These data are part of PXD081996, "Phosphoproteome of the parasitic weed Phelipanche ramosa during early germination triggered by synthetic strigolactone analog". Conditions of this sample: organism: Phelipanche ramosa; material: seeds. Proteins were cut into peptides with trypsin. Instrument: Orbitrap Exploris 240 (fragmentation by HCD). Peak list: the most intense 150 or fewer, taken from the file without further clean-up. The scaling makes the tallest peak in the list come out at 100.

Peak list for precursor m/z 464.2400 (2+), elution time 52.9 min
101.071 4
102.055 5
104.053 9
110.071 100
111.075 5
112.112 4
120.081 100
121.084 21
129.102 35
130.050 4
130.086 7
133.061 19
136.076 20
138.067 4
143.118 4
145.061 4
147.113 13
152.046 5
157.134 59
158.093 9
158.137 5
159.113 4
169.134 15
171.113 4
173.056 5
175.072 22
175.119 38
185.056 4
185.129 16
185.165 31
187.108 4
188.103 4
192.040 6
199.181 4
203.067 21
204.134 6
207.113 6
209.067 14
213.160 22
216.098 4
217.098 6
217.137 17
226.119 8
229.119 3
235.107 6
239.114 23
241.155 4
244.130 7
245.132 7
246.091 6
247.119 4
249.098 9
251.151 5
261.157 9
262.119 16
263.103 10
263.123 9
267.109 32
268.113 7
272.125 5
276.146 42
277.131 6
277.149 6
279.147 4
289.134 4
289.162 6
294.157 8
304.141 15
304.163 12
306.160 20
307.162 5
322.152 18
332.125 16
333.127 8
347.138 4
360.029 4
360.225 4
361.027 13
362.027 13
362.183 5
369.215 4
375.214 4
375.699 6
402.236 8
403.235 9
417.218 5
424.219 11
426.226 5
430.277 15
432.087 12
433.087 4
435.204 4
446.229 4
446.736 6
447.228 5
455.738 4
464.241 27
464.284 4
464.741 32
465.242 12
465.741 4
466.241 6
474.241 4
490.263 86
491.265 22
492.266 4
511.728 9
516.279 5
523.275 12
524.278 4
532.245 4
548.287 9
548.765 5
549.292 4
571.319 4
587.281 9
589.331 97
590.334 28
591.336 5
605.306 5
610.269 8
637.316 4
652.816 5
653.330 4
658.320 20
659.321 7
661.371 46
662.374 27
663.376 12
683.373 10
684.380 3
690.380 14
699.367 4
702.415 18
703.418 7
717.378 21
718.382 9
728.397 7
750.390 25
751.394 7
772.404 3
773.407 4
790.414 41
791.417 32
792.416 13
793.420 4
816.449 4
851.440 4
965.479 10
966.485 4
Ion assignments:
y1: 175.119
y2: 306.160
y3: 435.204
y4: 548.287
y5: 661.371
y6: 790.414
b2: 267.109
y1-NH3: 158.093
y2-NH3: 289.134
y6-H2O: 772.404
b2-H2O: 249.098
b3-H2O: 362.183
a2: 239.114
parent++: 464.241
imm. E: 102.055
imm. M: 104.053
imm. H: 110.071
imm. H 13C: 111.075
b2 13C: 268.113
y2 13C: 307.162
parent++ 13C: 464.741
parent++ 13C2: 465.242
parent++ 13C3: 465.741
y4 13C: 549.292
y5 13C: 662.374
y5 13C2: 663.376
y6 13C: 791.417
y6 13C2: 792.416
y6 13C3: 793.420
Ranking:
1. HELLEMR: firm
PTMs: none | Chemical formula: C39H66N12O12S | Explained intensity: 28% | Cleavages seen: 6 of 6 | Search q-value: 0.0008 | Residues the ladder does not order: none